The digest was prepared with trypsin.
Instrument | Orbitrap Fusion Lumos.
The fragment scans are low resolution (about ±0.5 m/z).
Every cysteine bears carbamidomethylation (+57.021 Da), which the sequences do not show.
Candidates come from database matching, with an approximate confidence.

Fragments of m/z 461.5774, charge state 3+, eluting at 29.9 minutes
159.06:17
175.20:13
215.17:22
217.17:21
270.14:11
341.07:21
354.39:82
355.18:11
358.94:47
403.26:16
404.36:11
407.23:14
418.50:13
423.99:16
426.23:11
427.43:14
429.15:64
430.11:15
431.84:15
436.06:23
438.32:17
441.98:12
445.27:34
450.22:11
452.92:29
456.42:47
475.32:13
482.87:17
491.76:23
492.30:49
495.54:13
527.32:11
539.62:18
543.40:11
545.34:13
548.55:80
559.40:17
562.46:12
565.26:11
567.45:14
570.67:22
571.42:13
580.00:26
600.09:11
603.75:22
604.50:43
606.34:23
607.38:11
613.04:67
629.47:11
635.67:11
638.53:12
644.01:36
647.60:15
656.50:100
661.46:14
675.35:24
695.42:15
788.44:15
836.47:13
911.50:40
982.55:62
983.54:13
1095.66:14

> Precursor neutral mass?
First m/z − 1.00728, then × 3: 1381.710 Da.

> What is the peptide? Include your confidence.
ASEIASEKEYKK (99%)

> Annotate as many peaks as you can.
159.06 (b_2), 270.14 (b_3-H2O), 438.32 (y_3), 456.42 (y_7²⁺), 491.76 (y_8²⁺), 548.55 (y_9²⁺), 559.40 (b_6), 567.45 (y_4), 613.04 (y_10²⁺), 656.50 (y_11²⁺), 695.42 (y_5), 911.50 (y_7), 982.55 (y_8), 983.54 (y_8 isotope), 1095.66 (y_9)

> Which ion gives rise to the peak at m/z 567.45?
The identity of the m/z 567.45 peak is y_4: the last 4 residues (EYKK), charge 1+.

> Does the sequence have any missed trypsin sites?
2, C-terminal to K8 and K11.

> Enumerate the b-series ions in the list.
b2 and b6.